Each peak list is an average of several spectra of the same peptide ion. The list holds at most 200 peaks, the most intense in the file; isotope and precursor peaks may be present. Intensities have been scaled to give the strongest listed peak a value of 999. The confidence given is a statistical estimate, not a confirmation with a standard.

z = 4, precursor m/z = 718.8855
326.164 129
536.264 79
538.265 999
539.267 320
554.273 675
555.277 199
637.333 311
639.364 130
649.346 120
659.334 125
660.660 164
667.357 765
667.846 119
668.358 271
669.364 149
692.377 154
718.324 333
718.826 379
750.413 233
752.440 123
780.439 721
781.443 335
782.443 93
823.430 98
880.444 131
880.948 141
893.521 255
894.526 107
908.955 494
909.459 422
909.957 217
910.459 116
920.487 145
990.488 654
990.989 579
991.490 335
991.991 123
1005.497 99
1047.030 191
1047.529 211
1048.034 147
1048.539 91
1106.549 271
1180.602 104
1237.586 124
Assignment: PIDLDILLYGNSQIHSETLIVPHER, probability 0.99
Matched intensity: 86%
Cleavages seen: 13 of 24
Assigned peaks:
326.164 → b3
536.264 → b5-H2O
538.265 → y4
539.267 → y4 M+1
554.273 → b5
555.277 → b5 M+1
637.333 → y5
639.364 → a6
649.346 → b6-H2O
659.334 → y11++
660.660 → y17+++
667.357 → b6
668.358 → b6 M+1
669.364 → b6 M+2
750.413 → y6
752.440 → a7
780.439 → b7
781.443 → b7 M+1
782.443 → b7 M+2
823.430 → y14++
880.444 → y15++
880.948 → y15++ M+1
893.521 → b8
894.526 → b8 M+1
908.955 → y16++
909.459 → y16++ M+1
909.957 → y16++ M+2
910.459 → y16++ M+3
990.488 → y17++
990.989 → y17++ M+1
991.490 → y17++ M+2
991.991 → y17++ M+3
1005.497 → b18++
1047.030 → y18++
1047.529 → y18++ M+1
1048.034 → y18++ M+2
1048.539 → y18++ M+3

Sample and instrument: Origin (species): Zea mays. Fragmentation was done with CID.